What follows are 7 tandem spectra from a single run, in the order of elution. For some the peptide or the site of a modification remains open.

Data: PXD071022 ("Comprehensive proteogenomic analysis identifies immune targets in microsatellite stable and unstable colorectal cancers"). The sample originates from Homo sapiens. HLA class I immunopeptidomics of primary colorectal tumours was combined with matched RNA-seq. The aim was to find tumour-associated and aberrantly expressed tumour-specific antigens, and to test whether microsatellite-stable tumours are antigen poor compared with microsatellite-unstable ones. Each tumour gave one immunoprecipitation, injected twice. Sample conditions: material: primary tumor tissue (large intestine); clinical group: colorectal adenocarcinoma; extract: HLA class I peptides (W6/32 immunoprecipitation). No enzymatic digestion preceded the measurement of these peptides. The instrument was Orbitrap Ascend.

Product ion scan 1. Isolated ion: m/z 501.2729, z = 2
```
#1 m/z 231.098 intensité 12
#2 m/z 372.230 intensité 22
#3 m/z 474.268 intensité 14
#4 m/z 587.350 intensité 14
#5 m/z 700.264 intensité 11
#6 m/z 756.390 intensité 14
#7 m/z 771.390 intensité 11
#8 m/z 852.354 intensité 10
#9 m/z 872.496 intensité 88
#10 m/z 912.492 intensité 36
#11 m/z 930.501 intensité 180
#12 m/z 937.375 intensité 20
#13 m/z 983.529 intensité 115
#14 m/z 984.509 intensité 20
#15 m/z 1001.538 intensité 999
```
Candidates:
* EERIVERA (0.90)
Modified residues: none | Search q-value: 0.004
What each peak is:
  1001.538 p
  872.496 y7
  912.492 b7
  372.230 y6²⁺
  756.390 b6
  587.350 y5
  474.268 y4
  231.098 a2

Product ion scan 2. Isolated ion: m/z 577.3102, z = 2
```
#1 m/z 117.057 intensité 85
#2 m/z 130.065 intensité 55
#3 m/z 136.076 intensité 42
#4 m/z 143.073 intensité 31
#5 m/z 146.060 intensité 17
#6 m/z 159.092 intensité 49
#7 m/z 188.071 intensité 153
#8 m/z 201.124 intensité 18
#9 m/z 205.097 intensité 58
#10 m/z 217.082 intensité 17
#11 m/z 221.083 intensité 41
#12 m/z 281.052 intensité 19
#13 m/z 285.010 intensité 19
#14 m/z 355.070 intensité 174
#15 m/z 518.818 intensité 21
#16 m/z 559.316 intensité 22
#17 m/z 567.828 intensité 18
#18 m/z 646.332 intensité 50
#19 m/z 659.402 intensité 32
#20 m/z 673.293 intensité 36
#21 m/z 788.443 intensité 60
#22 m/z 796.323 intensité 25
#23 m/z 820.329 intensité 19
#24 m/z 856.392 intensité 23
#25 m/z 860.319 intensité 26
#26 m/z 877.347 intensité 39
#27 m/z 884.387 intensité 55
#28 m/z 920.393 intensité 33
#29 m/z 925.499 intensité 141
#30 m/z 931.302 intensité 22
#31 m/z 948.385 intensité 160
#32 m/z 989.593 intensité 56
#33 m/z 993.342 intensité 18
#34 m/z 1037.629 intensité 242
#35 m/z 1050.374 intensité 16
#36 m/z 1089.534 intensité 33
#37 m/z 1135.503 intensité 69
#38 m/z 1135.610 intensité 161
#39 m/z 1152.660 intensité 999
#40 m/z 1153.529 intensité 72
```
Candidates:
* EVHEKLRGW (0.90)
Modified residues: none | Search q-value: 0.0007
What each peak is:
  925.499 y7
  788.443 y6
  205.097 y1
  159.092 imm. W
  659.402 y5
  201.124 a2

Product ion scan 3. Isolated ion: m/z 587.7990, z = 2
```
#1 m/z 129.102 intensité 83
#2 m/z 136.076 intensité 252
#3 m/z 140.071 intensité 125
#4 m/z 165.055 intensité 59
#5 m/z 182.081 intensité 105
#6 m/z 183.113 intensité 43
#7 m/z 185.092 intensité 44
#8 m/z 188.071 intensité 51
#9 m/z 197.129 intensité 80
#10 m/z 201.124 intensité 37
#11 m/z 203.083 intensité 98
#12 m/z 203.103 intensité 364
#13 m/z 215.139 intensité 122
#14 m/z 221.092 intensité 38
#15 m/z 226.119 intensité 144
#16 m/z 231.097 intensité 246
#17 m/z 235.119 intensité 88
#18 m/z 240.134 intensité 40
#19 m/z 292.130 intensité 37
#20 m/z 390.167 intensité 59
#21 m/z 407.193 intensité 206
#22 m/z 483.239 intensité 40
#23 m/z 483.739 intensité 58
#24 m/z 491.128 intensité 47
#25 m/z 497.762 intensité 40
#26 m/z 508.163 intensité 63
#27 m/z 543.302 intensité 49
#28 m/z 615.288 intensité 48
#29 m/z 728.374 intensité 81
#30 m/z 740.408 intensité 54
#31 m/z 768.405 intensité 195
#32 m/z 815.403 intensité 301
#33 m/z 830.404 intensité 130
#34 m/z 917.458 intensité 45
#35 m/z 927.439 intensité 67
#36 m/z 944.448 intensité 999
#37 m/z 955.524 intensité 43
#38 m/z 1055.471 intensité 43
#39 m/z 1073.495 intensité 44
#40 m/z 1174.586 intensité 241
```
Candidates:
* KEYPHLPQY (0.90)
Modified residues: none | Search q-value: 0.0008
What each peak is:
  136.076 imm. Y
  1174.586 p
  407.193 y3
  768.405 b6
  182.081 y1
  390.167 y3-NH3
  740.408 a6
  917.458 y7
  240.134 b2-H2O
  292.130 y2-H2O
Probably co-isolated: TEESLRNYY, 2+, precursor 587.77. Ions: b2 231.097, y4 615.288, y5 728.374, y6 815.403, b7 830.404, y7 944.448, y8 1073.495

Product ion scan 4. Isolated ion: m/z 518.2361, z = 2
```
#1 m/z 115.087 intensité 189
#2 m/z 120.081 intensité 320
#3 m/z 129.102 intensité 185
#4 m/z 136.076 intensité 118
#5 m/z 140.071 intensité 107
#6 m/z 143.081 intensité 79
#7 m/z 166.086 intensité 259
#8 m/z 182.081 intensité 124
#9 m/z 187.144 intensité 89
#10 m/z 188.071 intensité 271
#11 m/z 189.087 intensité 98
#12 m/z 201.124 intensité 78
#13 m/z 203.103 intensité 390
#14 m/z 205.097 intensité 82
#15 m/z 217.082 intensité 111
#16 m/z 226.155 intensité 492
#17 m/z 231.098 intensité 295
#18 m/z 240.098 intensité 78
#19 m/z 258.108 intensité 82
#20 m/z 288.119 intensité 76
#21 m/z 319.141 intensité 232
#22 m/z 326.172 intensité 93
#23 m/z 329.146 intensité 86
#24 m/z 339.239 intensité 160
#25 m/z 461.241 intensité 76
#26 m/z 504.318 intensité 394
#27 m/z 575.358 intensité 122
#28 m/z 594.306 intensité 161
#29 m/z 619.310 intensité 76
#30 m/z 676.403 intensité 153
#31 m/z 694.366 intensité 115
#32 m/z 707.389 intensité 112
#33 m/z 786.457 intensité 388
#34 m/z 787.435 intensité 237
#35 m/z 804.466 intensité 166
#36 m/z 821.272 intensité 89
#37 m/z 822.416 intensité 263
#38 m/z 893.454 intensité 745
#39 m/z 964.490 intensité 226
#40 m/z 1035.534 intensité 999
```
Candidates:
* SEAEPVEQF (0.90)
Modified residues: none | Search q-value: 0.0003
What each peak is:
  120.081 imm. F
  166.086 y1
  217.082 b2
  189.087 a2
  288.119 b3
  619.310 y5
Probably co-isolated: AAADIFKHY, 2+, precursor 518.27. Ions: b2 143.081, y1 182.081, y2 319.141, b4 329.146, y4 594.306, y5 707.389, y6 822.416, y7 893.454, y8 964.490

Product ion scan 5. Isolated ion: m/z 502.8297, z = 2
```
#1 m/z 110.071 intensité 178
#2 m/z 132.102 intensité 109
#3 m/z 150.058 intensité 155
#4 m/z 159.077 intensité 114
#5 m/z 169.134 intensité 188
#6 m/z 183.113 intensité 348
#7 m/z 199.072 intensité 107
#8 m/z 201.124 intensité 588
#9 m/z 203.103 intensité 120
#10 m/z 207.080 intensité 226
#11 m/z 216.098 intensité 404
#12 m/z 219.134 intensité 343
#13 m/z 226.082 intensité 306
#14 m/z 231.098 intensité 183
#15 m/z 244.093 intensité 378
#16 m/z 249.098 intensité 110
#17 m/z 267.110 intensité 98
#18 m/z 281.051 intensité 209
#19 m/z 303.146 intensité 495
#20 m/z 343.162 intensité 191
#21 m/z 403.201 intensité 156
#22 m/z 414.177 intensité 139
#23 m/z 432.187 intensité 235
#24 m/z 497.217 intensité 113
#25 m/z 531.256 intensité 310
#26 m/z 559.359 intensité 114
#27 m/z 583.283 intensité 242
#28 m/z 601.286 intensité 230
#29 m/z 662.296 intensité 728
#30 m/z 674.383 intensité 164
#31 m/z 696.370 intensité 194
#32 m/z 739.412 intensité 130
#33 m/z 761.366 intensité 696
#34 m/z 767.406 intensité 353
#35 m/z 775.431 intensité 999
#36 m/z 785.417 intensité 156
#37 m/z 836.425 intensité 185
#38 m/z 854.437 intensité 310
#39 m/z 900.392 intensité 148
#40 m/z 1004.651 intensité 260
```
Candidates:
* VAIAKVKLY (0.60)
What each peak is:
  1004.651 p
Probably co-isolated: NEVMVEHF, 2+, precursor 502.73. Ions: b2 244.093, y2 303.146, b3 343.162, y3 432.187, y4 531.256, y5 662.296, y6 761.366

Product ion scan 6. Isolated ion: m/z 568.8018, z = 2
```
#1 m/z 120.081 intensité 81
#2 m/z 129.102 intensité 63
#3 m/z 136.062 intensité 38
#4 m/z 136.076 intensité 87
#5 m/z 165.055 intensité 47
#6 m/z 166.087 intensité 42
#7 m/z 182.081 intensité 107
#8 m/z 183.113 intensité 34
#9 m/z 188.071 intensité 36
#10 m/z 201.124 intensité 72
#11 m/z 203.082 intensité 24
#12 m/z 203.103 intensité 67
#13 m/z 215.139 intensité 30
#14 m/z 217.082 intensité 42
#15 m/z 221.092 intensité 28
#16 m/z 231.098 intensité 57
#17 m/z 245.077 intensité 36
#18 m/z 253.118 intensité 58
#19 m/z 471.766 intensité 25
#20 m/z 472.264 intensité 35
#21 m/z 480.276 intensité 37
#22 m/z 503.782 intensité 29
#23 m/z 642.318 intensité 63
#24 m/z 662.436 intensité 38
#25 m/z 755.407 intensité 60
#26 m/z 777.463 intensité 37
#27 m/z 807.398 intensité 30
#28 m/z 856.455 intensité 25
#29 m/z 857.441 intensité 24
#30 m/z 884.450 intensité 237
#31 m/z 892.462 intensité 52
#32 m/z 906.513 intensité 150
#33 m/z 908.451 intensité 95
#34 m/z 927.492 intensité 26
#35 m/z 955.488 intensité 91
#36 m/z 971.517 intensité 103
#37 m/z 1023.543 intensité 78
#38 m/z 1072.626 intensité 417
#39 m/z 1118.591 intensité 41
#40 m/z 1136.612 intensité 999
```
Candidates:
* TEEDVRKLF (0.99)
Modified residues: none | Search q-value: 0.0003
What each peak is:
  906.513 y7
  971.517 b8
  120.081 imm. F
  203.103 a2
  231.098 b2
  166.087 y1
  662.436 y5
  777.463 y6

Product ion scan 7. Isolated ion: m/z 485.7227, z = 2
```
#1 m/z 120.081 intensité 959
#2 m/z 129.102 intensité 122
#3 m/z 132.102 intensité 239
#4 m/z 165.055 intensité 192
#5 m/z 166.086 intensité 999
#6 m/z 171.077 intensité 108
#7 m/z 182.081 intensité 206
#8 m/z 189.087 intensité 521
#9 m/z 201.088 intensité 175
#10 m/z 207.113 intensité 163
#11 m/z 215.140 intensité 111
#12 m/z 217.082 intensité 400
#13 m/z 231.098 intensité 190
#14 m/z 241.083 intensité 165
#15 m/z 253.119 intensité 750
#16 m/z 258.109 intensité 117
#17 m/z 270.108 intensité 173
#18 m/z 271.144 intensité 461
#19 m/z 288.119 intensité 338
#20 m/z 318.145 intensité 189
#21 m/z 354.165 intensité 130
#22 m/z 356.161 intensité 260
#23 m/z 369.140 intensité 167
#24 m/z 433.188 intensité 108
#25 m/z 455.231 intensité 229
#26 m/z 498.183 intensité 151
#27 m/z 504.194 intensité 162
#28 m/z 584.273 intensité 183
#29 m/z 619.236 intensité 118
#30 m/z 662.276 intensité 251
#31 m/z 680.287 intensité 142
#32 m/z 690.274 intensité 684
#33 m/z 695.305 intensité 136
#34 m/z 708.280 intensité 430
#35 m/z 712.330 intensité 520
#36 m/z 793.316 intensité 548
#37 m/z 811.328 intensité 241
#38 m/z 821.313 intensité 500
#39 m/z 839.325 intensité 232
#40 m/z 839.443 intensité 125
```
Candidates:
* SEAESITSF (0.99)
Modified residues: none | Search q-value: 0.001
What each peak is:
  166.086 y1
  120.081 imm. F
  253.119 y2
  189.087 a2
  217.082 b2
  288.119 b3
  270.108 b3-H2O
  504.194 b5
  354.165 y3